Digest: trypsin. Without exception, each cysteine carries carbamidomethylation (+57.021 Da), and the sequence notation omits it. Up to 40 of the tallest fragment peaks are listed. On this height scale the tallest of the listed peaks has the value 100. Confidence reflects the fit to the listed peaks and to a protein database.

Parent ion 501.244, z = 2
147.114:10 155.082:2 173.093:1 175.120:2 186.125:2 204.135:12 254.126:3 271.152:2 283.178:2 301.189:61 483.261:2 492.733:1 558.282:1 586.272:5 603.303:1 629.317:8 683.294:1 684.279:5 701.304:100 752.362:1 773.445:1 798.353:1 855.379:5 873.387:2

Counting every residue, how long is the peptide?
A total of 8 residues.

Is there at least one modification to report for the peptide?
No modifications to list.

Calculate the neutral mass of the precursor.
First m/z − 1.00728, then × 2: 1000.473 Da.

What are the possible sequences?
NRWEDPGK
Confidence: confident

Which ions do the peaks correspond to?
701.30 -> b5, 301.19 -> y3, 204.14 -> y2, 147.11 -> y1, 684.28 -> b5-NH3, 586.27 -> b4, 855.38 -> b7, 254.13 -> b2-NH3, 271.15 -> b2, 186.13 -> y2-H2O, 155.08 -> int(PG), 283.18 -> y3-H2O, 798.35 -> b6, 558.28 -> a4, 683.29 -> b5-H2O, 492.73 -> precursor-NH3²⁺

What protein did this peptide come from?
Complement C3 (C3, P01024), residues 1218 to 1225.